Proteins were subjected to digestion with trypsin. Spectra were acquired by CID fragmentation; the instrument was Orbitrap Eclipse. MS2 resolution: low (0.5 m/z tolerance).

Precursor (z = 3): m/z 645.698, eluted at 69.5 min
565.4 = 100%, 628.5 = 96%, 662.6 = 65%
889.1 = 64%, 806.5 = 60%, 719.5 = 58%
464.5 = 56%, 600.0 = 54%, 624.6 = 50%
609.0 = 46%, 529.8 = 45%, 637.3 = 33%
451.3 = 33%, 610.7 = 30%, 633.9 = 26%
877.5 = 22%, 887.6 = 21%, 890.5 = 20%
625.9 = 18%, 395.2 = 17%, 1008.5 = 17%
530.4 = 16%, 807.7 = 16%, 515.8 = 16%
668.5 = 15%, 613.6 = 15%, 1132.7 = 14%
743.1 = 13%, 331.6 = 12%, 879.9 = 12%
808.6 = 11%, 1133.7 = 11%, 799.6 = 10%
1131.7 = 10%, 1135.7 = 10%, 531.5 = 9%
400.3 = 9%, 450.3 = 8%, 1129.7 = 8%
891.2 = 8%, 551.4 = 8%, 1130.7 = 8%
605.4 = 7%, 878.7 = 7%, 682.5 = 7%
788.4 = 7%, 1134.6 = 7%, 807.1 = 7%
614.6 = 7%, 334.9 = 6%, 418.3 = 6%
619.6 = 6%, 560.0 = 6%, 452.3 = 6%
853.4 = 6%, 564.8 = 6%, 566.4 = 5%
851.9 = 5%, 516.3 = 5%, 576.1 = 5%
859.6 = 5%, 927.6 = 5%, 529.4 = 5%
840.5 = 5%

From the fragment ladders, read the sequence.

Precursor record: m/z 645.698 | charge 3+ | neutral mass 1934.072 Da.

Reading from the C-terminal end, the y series starts at water plus a proton (19.018):
y1 451.3: +432.3 = K(+304.21)
y2 565.4: +114.1 = N
y4 719.5: +154.1 = possibly G + P
y5 806.5: +87.0 = S
y6 877.5: +71.0 = A
y7 1008.5: +131.0 = M
From the last y ion up to MH+: 926.6 = a stretch that the mass alone does not identify

With a proton (1.007) as the starting point, the b ladder from the N-terminus reads:
b1 418.3: +417.3 = L/I with the terminal +304.21
b3 668.5: +250.2 = possibly H + L/I, or S + Y
b4 799.6: +131.1 = M
b5 927.6: +128.0 = Q
b7 1129.7: +202.1 = possibly A + M, or D + S, or T + T

These singly charged ions give only part of the sequence: (tmtpro)-L[250.2]MQMAS[154.1]NK(tmtpro). I and L are not distinguished.

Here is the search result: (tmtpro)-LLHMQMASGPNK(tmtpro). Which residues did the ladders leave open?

250.2 = LH (calculated 250.143)
154.1 = GP (calculated 154.074)
The peptide's calculated mass is 1934.073 Da.

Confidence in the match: very high, 99%
Matched peaks: {"451.3": "y1", "565.4": "y2", "719.5": "y4", "806.5": "y5", "877.5": "y6", "1008.5": "y7", "418.3": "b1", "668.5": "b3", "334.9": "b3(2+)", "799.6": "b4", "400.3": "b4(2+)", "927.6": "b5", "464.5": "b5(2+)", "529.8": "b6(2+)", "1129.7": "b7", "609.0": "b8(2+)", "637.3": "b9(2+)", "743.1": "b11(2+)", "788.4": "y5-18", "859.6": "y6-18", "560.0": "y8-18(2+)", "600.0": "b8-18(2+)", "628.5": "b9-18(2+)", "452.3": "y1 iso1", "566.4": "y2 iso1", "878.7": "y6 iso1"}